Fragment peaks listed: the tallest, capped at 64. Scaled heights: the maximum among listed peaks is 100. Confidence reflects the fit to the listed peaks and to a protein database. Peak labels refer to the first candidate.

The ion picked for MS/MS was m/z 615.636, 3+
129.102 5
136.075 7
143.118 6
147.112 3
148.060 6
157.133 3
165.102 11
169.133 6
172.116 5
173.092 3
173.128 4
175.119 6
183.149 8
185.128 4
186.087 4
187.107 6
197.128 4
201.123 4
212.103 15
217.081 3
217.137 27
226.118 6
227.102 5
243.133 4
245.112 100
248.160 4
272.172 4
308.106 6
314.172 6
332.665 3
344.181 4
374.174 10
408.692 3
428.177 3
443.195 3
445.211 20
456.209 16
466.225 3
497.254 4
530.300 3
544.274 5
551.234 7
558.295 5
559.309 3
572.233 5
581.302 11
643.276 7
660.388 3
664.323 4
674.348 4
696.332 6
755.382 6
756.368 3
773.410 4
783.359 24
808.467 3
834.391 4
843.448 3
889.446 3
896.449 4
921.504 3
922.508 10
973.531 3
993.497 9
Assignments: y1 = 175.119, y5 = 581.302, y6 = 696.332, y7 = 783.359, y8 = 896.449, y9 = 993.497, y9²⁺ = 497.254, b2 = 226.118, b5 = 551.234, b6 = 664.323, b6²⁺ = 332.665, b8-H2O = 834.391, b9-H2O²⁺ = 466.225
Interpretation: PQMGHLSTPISDSAFTR
How sure: 99%
Modifications: none
Matched intensity: 18%
Neutral mass: 1843.886 Da

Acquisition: Organism: Phormidium sp. OSCR. Experimental condition: material: cell pellet; treatment: 13C-bicarbonate (2% 13C); setting: stirred photobioreactor, 16:8 h light:dark. Proteins were cut into peptides with trypsin. The instrument in this experiment was Q Exactive; ions were fragmented by HCD.